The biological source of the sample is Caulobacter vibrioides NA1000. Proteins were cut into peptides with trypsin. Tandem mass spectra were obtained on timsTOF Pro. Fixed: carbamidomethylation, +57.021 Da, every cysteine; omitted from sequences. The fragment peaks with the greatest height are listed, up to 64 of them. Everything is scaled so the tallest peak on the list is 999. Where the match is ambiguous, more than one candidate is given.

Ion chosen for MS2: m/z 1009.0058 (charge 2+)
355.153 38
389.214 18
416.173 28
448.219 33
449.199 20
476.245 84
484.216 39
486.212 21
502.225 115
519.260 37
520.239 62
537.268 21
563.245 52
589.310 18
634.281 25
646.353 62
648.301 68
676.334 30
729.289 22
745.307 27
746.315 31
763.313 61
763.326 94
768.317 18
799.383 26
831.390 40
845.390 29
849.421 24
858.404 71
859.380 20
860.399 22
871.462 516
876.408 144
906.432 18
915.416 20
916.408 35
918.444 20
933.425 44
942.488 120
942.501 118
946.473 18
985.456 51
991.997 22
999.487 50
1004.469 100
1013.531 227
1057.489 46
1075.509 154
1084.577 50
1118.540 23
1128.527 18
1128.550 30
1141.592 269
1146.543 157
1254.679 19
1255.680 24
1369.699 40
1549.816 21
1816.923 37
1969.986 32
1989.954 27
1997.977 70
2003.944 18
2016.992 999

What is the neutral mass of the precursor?
Neutral mass = 2 × (m/z − 1.00728) = 2015.997 Da.

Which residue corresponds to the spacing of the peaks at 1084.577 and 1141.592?
The two peaks differ by 57.015; this matches glycine (G), residue mass 57.021.

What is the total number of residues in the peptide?
20 residues in total.

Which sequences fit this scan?
EAFTAQDIGAAAPQGLSDVR
P(correct): 99%
Not ruled out: none found

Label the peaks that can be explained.
389.214 y3, 448.219 int FTAQ, 449.199 b4, 476.245 y4, 502.225 b5-H2O, 520.239 b5, 646.353 y6, 648.301 b6, 745.307 b7-H2O, 763.326 b7, 858.404 b8-H2O, 859.380 b8-NH3, 871.462 y8, 876.408 b8, 915.416 b9-H2O, 916.408 b9-NH3, 933.425 b9, 942.501 y9, 1004.469 b10, 1013.531 y10, 1057.489 b11-H2O, 1075.509 b11, 1084.577 y11, 1118.540 a12, 1128.527 b12-H2O, 1141.592 y12, 1146.543 b12, 1254.679 y13, 1255.680 y13 13C, 1369.699 y14, 1816.923 y18, 2016.992 precursor